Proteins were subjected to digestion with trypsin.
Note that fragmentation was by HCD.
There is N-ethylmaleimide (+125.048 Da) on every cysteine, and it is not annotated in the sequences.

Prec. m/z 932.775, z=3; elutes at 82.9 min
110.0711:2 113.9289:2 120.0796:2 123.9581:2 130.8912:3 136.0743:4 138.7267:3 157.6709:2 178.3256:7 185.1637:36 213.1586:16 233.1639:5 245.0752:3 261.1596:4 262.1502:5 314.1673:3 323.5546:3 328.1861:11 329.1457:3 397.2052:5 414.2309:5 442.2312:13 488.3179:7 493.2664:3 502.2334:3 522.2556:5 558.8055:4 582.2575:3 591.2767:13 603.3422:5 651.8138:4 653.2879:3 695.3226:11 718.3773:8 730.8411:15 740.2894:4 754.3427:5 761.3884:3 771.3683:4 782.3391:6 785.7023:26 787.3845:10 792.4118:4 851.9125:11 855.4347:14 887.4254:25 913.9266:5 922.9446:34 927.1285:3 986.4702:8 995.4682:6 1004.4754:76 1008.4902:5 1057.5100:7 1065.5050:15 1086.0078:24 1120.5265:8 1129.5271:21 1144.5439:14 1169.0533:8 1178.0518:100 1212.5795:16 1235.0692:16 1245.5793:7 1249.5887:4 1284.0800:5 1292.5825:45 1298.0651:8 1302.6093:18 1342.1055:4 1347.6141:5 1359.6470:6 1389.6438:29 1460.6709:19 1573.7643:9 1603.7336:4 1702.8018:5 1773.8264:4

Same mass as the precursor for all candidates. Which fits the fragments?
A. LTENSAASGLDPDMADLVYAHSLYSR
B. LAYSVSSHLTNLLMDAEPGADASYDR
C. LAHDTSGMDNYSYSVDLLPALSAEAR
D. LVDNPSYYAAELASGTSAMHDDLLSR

The answer is LVDNPSYYAAELASGTSAMHDDLLSR, option D.

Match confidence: 0.99
Identified fragments:
y22^2: 1178.0518
y19^2: 1004.4754
y24^2: 1292.5825
a2: 185.1637
y18^2: 922.9446
y13: 1389.6438
y17^2: 887.4254
y20^2: 1086.0078
y21^2: 1129.5271
y14: 1460.6709
y12: 1302.6093
b2: 213.1586
y23^2: 1235.0692
y14^2: 730.8411
y7: 855.4347
y10: 1144.5439
b4: 442.2312
b3: 328.1861
y16^2: 851.9125
y13^2: 695.3226
y15^2: 787.3845
y15: 1573.7643
y21-H2O^2: 1120.5265
y22-H2O^2: 1169.0533
y8: 986.4702
y6: 718.3773
y11: 1245.5793
y9: 1057.5100
y4: 488.3179
y19-H2O^2: 995.4682
y24-NH3^2: 1284.0800
y18-H2O^2: 913.9266
y16: 1702.8018
a4: 414.2309
y2: 262.1502
b5-NH3: 522.2556
y5: 603.3422
y25^2: 1342.1055
y17: 1773.8264
imm Y: 136.0743
b7-H2O: 771.3683
y12^2: 651.8138
VDN internal: 329.1457
PSYYAA internal: 653.2879
PSYYA internal: 582.2575
imm H: 110.0711
Likely also present: LFDEFFGSEDLAASSTK/2 at m/z 932.44, with b2 261.1596, y8 792.4118, y10 1008.4902, y11 1065.5050, y12 1212.5795, y13 1359.6470